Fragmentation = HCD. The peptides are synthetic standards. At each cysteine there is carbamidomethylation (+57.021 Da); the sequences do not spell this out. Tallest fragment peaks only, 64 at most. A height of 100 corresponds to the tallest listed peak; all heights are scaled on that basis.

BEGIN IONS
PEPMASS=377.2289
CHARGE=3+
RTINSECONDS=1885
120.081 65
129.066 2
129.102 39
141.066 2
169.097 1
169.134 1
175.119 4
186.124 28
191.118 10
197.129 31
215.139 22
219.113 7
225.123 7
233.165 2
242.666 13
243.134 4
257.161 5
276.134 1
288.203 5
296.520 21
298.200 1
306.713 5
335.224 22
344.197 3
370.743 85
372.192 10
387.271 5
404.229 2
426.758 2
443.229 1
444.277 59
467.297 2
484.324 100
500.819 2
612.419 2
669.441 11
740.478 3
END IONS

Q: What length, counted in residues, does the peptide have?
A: Its length is 10 residues.

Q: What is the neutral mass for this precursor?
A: 1128.665 Da [(m/z − 1.00728) × 3].

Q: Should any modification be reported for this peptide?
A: No modification to report.

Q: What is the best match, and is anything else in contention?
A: ELFAGKPVLR (confidence 99%)

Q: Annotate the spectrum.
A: F immonium 120.081, AG internal 129.066, PV-CO internal 169.134, y1 175.119, GK internal 186.124, FA-CO internal 191.118, PV internal 197.129, a2 215.139, FA internal 219.113, b2-H2O 225.123, y4(2+) 242.666, b2 243.134, AGK internal 257.161, FAG internal 276.134, y2 288.203, y8(3+) 296.520, y5-NH3(2+) 298.200, y5(2+) 306.713, y6(2+) 335.224, y7(2+) 370.743, b3-H2O 372.192, y3 387.271, FAGK internal 404.229, b4-H2O 443.229, y8(2+) 444.277, y4-NH3 467.297, y4 484.324, y9(2+) 500.819, y5 612.419, y6 669.441, y7 740.478